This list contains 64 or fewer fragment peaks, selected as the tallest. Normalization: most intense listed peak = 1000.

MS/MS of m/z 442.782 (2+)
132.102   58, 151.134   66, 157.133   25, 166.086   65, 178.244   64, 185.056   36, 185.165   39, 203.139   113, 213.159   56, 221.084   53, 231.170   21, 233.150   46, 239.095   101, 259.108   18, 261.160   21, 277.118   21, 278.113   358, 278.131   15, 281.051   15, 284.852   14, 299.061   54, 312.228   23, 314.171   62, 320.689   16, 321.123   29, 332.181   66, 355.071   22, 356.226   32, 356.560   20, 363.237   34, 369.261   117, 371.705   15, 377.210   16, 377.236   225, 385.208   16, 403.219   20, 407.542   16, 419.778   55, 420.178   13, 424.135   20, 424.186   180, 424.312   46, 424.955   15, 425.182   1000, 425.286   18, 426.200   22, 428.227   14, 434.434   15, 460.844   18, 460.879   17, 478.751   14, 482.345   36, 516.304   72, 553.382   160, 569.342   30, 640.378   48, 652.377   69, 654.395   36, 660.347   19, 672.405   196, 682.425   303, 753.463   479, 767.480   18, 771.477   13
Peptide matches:
- IVRIAEAL - very strong, 99%
Elemental formula: C40H73N11O11
Cleavages seen: 7 of 7
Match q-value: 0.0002
Protein's organism: Homo sapiens
Labelled peaks: 132.102 = y1, 185.165 = a2, 203.139 = y2, 213.159 = b2, 314.171 = y3-H2O, 332.181 = y3, 369.261 = b3, 377.236 = b7^2, 385.208 = y4-H2O, 403.219 = y4, 482.345 = b4, 516.304 = y5, 553.382 = b5, 654.395 = y6-H2O, 672.405 = y6, 682.425 = b6, 753.463 = b7, 771.477 = y7

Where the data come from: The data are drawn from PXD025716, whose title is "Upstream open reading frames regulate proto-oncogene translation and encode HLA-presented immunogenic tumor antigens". The analysed material came from Homo sapiens. The peptides went into the measurement without being digested by a protease. Fragmentation technique: CID.